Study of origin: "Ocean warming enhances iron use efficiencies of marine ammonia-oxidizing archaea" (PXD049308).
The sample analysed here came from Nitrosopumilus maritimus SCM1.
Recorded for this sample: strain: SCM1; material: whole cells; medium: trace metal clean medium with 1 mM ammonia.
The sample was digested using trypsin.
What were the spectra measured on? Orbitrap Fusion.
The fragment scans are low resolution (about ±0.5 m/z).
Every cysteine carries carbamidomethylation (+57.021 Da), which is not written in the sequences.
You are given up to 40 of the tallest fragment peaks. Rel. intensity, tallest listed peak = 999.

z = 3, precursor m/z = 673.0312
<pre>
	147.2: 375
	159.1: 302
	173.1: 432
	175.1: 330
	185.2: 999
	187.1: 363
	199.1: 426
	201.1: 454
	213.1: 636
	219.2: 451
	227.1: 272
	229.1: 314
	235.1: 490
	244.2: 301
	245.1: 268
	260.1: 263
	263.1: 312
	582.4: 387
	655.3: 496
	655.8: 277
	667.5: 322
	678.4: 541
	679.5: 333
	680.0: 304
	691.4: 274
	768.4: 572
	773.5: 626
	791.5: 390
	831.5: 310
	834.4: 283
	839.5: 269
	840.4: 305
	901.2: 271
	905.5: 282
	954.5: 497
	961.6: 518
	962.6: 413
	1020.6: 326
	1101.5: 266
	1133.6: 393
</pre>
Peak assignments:
147.2	y1 +K
260.1	y2 +L
773.5	y7
961.6	y9 +GM
213.1	b2 +IV
185.2	a2
Candidates:
1. IVPSLETQGMGMSAEILLK (0.90)
Share of listed intensity explained: 22% | Protein: Glycosyl transferase family 2 (Nmar_0165, A9A1U0) | Position in protein: 176-194 | Species: Nitrosopumilus maritimus | Residues whose order the peaks leave open: I1-V2, P3-M10, G11-M12, S13-L17